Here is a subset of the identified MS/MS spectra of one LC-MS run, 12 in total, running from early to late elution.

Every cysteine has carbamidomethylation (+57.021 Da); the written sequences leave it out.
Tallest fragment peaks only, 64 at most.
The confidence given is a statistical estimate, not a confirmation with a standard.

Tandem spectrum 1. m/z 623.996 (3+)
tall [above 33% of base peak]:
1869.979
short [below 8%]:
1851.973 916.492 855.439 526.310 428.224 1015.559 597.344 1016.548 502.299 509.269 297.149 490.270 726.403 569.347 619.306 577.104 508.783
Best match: RQLQAEEVGGGDKEVVR (0.90)
Annotated peaks: 1869.98 -> parent; 916.49 -> y9; 855.44 -> b7; 526.31 -> b4; 428.22 -> b7^2; 1015.56 -> y10; 597.34 -> b5; 502.30 -> y4; 726.40 -> b6

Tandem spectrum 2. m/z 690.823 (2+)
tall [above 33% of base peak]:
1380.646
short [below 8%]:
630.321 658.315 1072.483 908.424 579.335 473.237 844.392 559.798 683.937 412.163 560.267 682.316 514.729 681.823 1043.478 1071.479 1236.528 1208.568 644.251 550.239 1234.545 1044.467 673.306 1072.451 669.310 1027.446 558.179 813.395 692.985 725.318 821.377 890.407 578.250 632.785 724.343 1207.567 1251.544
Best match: VGDRTEYSYYK (0.90)
Annotated peaks: 1380.65 -> parent; 630.32 -> a6; 658.32 -> b6; 908.42 -> b8; 473.24 -> y3; 560.27 -> y4; 682.32 -> parent-17^2; 681.82 -> parent-18^2; 1043.48 -> a9; 1071.48 -> b9; 1234.55 -> b10; 821.38 -> b7; 890.41 -> b8-18; 632.79 -> y10-17^2

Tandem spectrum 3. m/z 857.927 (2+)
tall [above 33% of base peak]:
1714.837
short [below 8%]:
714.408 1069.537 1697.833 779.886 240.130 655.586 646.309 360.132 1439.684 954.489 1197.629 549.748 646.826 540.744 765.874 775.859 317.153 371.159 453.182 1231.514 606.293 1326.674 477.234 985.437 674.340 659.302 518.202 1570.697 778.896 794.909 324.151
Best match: SATEEKPEEPIVEEK (0.99)
Annotated peaks: 1714.84 -> parent; 714.41 -> y6; 1069.54 -> y9; 646.31 -> b6; 1439.68 -> b13; 954.49 -> y8-18; 1197.63 -> y10; 549.75 -> b10^2; 646.83 -> b12-18^2; 540.74 -> b10-18^2; 775.86 -> b14-18^2; 371.16 -> b4-18; 606.29 -> b11^2; 1326.67 -> y11; 518.20 -> b5; 778.90 -> y13^2

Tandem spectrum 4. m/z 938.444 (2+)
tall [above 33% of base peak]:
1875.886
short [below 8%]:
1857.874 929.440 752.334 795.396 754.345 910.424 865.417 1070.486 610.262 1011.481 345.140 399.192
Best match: AGQESHAAITDFDRTEK (0.90)
Annotated peaks: 1875.89 -> parent; 929.44 -> parent-18^2; 752.33 -> b8; 795.40 -> y6; 910.42 -> y7; 865.42 -> b9; 610.26 -> b6; 1011.48 -> y8

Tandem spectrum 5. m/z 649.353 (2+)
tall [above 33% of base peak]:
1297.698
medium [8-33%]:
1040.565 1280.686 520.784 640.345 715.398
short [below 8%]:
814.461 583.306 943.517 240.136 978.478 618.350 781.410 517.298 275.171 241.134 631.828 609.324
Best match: EKPEVPTIEQK (0.99)
Annotated peaks: 1297.70 -> parent; 1040.57 -> y9; 520.78 -> y9^2; 640.35 -> parent-18^2; 715.40 -> y6; 814.46 -> y7; 583.31 -> b5; 943.52 -> y8; 240.14 -> b2-18; 618.35 -> y5; 781.41 -> b7; 517.30 -> y4; 275.17 -> y2

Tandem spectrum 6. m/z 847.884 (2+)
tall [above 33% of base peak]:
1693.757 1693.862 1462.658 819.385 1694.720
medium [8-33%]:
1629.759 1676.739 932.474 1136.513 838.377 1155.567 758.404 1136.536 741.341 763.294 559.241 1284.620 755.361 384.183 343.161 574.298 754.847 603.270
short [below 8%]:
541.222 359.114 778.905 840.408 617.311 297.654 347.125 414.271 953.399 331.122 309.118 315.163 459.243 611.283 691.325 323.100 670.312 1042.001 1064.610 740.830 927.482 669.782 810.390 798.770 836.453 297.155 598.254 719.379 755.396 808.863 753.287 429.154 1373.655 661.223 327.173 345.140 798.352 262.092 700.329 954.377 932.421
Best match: VDQSEGM[Oxidation]LSDDVVER (0.90)
Annotated peaks: 1462.66 -> y13-18; 819.39 -> y7; 932.47 -> y8; 1136.54 -> y10; 763.29 -> b7; 559.24 -> b5; 343.16 -> b3; 541.22 -> b5-18; 315.16 -> a3; 740.83 -> y13^2; 598.25 -> b6-18; 345.14 -> internal-QSE; 798.35 -> y14^2

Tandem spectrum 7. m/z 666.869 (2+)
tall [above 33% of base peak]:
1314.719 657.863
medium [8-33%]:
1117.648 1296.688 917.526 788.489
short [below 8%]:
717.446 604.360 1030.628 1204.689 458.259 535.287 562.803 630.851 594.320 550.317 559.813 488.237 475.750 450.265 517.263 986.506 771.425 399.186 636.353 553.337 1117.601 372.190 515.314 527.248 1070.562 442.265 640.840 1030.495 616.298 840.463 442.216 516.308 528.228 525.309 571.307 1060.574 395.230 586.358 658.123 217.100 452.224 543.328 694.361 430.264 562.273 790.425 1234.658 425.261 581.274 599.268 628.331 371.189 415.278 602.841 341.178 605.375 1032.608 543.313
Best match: QSSLEALKETVK (0.99)
Annotated peaks: 657.86 -> parent-18^2; 1117.65 -> y10; 917.53 -> y8; 788.49 -> y7; 717.45 -> y6; 604.36 -> y5; 1030.63 -> y9; 1204.69 -> y11; 458.26 -> y4-18; 535.29 -> b10-18^2; 594.32 -> y11-17^2; 550.32 -> y10-18^2; 450.27 -> y8-18^2; 986.51 -> b9; 399.19 -> b4-17; 527.25 -> b5-18; 442.27 -> internal-EALK; 616.30 -> b6; 528.23 -> b5-17; 586.36 -> y5-18; 599.27 -> b6-17; 602.84 -> y11^2

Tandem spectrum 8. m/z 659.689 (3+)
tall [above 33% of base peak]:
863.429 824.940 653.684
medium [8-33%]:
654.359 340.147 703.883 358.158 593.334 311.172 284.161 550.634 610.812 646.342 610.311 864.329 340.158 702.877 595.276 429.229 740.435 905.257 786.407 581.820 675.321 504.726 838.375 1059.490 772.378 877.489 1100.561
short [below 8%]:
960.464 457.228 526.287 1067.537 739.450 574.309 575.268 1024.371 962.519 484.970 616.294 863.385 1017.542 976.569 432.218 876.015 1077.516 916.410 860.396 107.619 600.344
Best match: EAKPFIEEGVHPQNLIR (0.90)
Annotated peaks: 824.94 -> y14^2; 653.68 -> parent-18^3; 311.17 -> b3-18; 610.81 -> b11-17^2; 646.34 -> y11^2; 610.31 -> b11-18^2; 340.16 -> internal-PQN; 702.88 -> y12^2; 740.44 -> y6; 581.82 -> y10^2; 877.49 -> y7; 1100.56 -> b10; 616.29 -> internal-PFIEE; 976.57 -> y8

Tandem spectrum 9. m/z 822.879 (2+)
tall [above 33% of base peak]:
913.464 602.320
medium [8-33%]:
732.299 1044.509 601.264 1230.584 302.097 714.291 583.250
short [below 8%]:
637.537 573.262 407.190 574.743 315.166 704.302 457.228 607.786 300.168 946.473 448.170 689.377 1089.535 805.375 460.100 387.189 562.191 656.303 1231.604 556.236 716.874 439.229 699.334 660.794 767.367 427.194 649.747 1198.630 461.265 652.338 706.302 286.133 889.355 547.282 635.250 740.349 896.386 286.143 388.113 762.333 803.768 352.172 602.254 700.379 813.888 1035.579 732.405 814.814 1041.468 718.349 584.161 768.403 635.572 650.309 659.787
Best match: EDGLWMPVDPETQK (0.90)
Annotated peaks: 913.46 -> y8; 602.32 -> y5; 732.30 -> b6; 1044.51 -> y9; 601.26 -> b5; 1230.58 -> y10; 302.10 -> b3; 714.29 -> b6-18; 583.25 -> b5-18; 457.23 -> y8^2; 699.33 -> y6-18; 813.89 -> parent-18^2

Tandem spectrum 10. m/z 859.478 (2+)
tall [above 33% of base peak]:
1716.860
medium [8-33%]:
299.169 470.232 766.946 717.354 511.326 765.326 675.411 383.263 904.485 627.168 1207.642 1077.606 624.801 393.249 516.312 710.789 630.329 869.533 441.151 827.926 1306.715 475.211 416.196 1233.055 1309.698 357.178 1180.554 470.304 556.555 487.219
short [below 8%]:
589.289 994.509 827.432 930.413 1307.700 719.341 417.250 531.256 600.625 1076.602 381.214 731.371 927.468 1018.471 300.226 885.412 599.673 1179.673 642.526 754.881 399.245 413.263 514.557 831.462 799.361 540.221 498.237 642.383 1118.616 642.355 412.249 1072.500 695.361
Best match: NALIVMTSNVGSTAIVK (0.90)
Annotated peaks: 299.17 -> b3; 766.95 -> y15^2; 511.33 -> b5; 675.41 -> y7; 1207.64 -> y12; 1306.72 -> y13; 1076.60 -> y11; 927.47 -> b9-17; 642.36 -> b6; 412.25 -> b4

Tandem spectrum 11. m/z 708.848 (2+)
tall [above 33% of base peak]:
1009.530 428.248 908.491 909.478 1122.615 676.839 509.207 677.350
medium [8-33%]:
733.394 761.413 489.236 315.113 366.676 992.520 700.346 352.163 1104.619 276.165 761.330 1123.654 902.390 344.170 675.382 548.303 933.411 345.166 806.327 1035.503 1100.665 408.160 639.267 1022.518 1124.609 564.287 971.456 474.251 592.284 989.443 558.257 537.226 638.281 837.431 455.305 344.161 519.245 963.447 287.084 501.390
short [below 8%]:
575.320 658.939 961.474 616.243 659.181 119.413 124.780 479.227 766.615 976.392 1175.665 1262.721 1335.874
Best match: M[Oxidation]M[Oxidation]LTFSVFPSPK (0.99)
Annotated peaks: 1009.53 -> y9; 428.25 -> y4; 908.49 -> y8; 1122.62 -> y10; 509.21 -> b4; 761.41 -> y7; 408.16 -> b3; 989.44 -> b8; 344.16 -> b3-64; 575.32 -> y5

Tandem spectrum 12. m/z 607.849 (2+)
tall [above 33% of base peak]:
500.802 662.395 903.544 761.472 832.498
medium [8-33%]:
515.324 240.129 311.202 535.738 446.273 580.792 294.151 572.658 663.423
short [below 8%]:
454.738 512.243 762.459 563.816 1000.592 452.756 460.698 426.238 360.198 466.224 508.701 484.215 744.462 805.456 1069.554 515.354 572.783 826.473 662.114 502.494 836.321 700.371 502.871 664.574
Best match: DVPAAVFGGLIR (0.99)
Annotated peaks: 500.80 -> y10^2; 662.40 -> y6; 903.54 -> y9; 761.47 -> y7; 832.50 -> y8; 515.32 -> y5; 1000.59 -> y10; 700.37 -> b7

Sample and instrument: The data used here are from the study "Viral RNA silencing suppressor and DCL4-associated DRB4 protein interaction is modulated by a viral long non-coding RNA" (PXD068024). The specimen is from Nicotiana benthamiana. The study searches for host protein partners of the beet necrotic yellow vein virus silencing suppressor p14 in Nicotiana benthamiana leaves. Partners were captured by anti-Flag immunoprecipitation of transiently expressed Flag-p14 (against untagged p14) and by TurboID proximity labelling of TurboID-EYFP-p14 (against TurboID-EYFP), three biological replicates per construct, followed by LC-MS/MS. Digestion: trypsin.